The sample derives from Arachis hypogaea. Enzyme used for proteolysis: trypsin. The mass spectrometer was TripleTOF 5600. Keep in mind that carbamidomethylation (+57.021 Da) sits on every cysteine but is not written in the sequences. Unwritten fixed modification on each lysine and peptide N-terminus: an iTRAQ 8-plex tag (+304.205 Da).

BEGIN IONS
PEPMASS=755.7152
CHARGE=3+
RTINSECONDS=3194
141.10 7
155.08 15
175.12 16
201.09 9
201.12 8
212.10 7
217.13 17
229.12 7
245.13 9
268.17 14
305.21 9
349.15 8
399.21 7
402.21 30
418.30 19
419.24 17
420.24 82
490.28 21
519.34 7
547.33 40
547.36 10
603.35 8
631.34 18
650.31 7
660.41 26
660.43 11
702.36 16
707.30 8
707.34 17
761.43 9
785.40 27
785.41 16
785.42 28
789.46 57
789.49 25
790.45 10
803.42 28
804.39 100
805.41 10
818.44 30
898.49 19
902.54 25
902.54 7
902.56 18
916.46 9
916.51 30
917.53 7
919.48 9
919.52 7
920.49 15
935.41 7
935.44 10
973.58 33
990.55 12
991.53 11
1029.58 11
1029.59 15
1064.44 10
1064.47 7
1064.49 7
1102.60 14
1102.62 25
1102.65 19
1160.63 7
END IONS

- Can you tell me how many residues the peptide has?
  Residue count: 17.

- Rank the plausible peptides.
  LEIELAEVEMPGLMACR, 99%

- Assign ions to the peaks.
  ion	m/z
y(1)	175.12
y(5)	650.31
y(6)	707.34
y(7)	804.39
y(8)	935.44
y(9)	1064.47
b(1)	418.30
b(2)	547.33
b(3)	660.43
b(4)	789.46
b(5)	902.54
b(6)	973.58
b(7)	1102.62
a(2)	519.34
int. PGL	268.17
Likely co-fragmented peptide: DPNATIIMLATGTGIAPFR (3+, m/z 755.08): y(4) 490.28, b(3) 631.34, y(7) 761.43, b(5) 803.42, b(6) 916.51, b(7) 1029.59, b(8) 1160.63